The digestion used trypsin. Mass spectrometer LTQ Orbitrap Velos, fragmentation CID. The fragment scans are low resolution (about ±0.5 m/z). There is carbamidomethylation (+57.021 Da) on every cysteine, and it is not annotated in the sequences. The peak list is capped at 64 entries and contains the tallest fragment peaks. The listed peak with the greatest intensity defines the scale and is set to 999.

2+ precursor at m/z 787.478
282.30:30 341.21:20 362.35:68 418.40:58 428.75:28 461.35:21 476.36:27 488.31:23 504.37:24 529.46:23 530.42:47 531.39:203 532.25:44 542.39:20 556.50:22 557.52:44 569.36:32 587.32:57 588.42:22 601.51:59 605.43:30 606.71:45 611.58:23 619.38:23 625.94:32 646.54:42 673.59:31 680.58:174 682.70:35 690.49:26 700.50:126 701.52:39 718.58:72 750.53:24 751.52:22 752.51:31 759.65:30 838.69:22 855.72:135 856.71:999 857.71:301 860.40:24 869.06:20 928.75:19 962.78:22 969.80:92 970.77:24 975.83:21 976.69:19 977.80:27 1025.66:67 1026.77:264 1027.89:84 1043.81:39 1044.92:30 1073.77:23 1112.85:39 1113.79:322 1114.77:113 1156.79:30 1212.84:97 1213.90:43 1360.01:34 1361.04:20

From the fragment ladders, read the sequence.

The precursor is at m/z 787.478, its charge is 2+, and its neutral mass is 1572.941 Da.

Start at 19.018 (water plus a proton) and follow the y series from the C-terminus:
y? 282.30: +263.28 = an unresolved gap
y? 418.40: +136.10 = an unresolved gap
y? 646.54: +228.14 = a gap consistent with D + L/I, or E + V, or M + P, or N + N
y? 759.65: +113.11 = L/I
y? 856.71: +97.06 = P
y? 969.80: +113.09 = L/I
y? 1026.77: +56.97 = G
y? 1113.79: +87.02 = S
y? 1212.84: +99.05 = V
y? 1360.01: +147.17 = F
Difference between MH+ and the last y ion: 213.94 = a gap consistent with D + V, or L/I + T

The b series goes from the N-terminus, and its starting value is a proton (1.007):
b? 362.35: +361.34 = an unresolved gap
b? 461.35: +99.00 = V
b? 605.43: +144.08 = a gap consistent with G + S
b? 718.58: +113.15 = L/I
b? 928.75: +210.17 = a gap consistent with L/I + P
b? 1043.81: +115.06 = D
b? 1156.79: +112.98 = L/I
MH+ - H2O - last b ion: 399.15 = an unresolved gap

These singly charged ions give only part of the sequence: <213.94>FVSGLPLDL<136.10><263.28>. L stands for leucine or isoleucine, which have the same mass.

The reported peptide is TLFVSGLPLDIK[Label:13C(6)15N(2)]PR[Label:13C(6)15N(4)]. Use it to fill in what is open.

Gap 213.94 -> TL (214.132)
Gap 136.10 -> K[Label:13C(6)15N(2)] (136.109)
Gap 263.28 -> PR[Label:13C(6)15N(4)] (263.162)
Peptide mass: 1572.936 Da (calculated).

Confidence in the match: almost certain
Explained peaks: 282.30 = y2; 418.40 = y3; 646.54 = y5; 759.65 = y6; 856.71 = y7; 969.80 = y8; 1026.77 = y9; 1113.79 = y10; 557.52 = y10^2; 1212.84 = y11; 1360.01 = y12; 680.58 = y12^2; 362.35 = b3; 461.35 = b4; 605.43 = b6; 718.58 = b7; 928.75 = b9; 1043.81 = b10; 1156.79 = b11; 838.69 = y7-H2O; 530.42 = b5-H2O; 700.50 = b7-H2O; 1025.66 = b10-H2O; 531.39 = y4 or b5-NH3; 701.52 = b7-H2O+i; 857.71 = y7+i; 970.77 = y8+i; 1027.89 = y9+i; 1044.92 = b10+i; 1114.77 = y10+i; 1213.90 = y11+i; 1361.04 = y12+i